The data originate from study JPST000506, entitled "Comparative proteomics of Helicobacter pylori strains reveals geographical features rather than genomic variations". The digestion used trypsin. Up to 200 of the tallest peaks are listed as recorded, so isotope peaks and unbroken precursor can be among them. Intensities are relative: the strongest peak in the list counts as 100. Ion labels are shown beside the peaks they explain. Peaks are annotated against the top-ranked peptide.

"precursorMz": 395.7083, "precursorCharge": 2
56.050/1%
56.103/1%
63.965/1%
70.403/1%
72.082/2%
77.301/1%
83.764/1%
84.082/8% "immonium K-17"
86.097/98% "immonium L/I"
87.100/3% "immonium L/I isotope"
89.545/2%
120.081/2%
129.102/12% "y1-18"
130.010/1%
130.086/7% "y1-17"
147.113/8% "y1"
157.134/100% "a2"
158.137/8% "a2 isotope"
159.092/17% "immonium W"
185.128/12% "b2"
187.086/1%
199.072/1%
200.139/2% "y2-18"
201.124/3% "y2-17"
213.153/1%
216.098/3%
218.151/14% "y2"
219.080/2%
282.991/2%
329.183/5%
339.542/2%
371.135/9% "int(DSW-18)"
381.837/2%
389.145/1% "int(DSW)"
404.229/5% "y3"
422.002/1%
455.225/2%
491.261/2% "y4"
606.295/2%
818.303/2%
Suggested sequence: ALDSWAK
Certainty: 99%
Modified residues: none
Molecular formula: C36H55N9O11
Theoretical neutral mass: 789.4021 Da
Error: -0.1 ppm
Explained intensity: 89%
Bonds covered: 5 of 6
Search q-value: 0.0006
Neutral mass: 789.402 Da
Residues whose order the peaks leave open: A1-L2